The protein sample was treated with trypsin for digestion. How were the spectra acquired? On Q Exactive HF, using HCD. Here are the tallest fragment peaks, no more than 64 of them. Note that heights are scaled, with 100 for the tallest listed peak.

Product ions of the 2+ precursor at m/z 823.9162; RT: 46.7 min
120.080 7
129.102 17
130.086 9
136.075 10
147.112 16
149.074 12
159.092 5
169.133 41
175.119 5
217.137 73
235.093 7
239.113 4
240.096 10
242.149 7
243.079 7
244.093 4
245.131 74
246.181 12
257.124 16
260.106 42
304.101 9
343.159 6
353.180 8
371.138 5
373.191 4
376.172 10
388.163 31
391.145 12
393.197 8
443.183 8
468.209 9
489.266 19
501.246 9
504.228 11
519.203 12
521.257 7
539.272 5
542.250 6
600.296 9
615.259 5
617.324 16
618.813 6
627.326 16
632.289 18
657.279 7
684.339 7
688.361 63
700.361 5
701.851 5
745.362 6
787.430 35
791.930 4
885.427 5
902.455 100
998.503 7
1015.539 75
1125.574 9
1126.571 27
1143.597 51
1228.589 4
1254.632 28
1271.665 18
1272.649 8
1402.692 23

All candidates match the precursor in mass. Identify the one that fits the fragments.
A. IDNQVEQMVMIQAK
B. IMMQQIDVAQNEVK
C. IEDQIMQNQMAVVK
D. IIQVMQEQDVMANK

The answer is B.

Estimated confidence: high
Fragment ions:
147.112 y1+ +K
246.181 y2+ +V
489.266 y4+ +NE
617.324 y5+ +Q
688.361 y6+ +A
787.430 y7+ +V
902.455 y8+ +D
1015.539 y9+ +I
1143.597 y10+ +Q
1271.665 y11+ +Q
1402.692 y12+ +M
701.851 y12++
245.131 b2+ +IM
376.172 b3+ +M
504.228 b4+ +Q
632.289 b5+ +Q
129.102 y1-H2O+
130.086 y1-NH3+
600.296 y5-NH3+
885.427 y8-NH3+
1126.571 y10-NH3+
1254.632 y11-NH3+
627.326 y11-H2O++
615.259 b5-NH3+
217.137 a2+
242.149 QI internal
244.093 NE internal
257.124 QQ internal
260.106 MQ internal
343.159 NEV internal
388.163 MQQ internal
391.145 MMQ internal
501.246 MQQI internal
519.203 MMQQ internal